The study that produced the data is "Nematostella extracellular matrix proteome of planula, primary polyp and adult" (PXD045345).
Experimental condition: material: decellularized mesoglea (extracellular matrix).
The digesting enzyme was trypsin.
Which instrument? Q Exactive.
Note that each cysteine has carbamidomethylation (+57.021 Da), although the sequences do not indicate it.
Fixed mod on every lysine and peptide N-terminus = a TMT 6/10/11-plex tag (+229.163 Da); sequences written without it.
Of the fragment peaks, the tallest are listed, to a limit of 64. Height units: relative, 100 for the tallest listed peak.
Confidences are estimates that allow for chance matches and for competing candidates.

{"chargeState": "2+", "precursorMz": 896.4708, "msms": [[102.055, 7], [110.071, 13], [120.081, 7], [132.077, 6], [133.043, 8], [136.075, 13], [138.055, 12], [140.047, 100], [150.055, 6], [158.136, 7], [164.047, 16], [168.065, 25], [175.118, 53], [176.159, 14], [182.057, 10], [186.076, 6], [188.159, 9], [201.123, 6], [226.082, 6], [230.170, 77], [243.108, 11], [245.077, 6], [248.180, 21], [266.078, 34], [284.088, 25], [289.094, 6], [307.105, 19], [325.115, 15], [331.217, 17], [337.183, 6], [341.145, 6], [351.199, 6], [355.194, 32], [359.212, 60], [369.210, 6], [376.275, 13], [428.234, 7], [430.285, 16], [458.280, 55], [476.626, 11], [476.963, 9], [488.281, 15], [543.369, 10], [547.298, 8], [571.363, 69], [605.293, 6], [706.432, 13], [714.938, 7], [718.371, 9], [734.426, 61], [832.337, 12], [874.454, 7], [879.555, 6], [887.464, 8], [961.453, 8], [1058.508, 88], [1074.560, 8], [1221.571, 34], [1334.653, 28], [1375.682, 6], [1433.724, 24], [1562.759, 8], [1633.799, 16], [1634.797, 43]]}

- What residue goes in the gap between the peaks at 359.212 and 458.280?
  The match is valine (V): gap 99.068, residue mass 99.068.

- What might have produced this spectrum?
  EVLYPGGETEALER
Confidence: 0.99

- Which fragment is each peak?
  m/z 1058.508: y_10
m/z 230.170: whole tag
m/z 571.363: b_3
m/z 734.426: b_4
m/z 359.212: b_1
m/z 458.280: b_2
m/z 175.118: y_1
m/z 1221.571: y_11
m/z 1334.653: y_12
m/z 1433.724: y_13
m/z 331.217: a_1
m/z 430.285: a_2
m/z 488.281: y_4
m/z 706.432: a_4
m/z 136.075: imm Y
m/z 543.369: a_3
m/z 718.371: y_6
m/z 961.453: y_9
m/z 1074.560: b_8
m/z 887.464: p-H2O²⁺
m/z 102.055: imm E
m/z 1375.682: b_11
m/z 341.145: PGGE internal

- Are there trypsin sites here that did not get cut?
  The peptide contains none.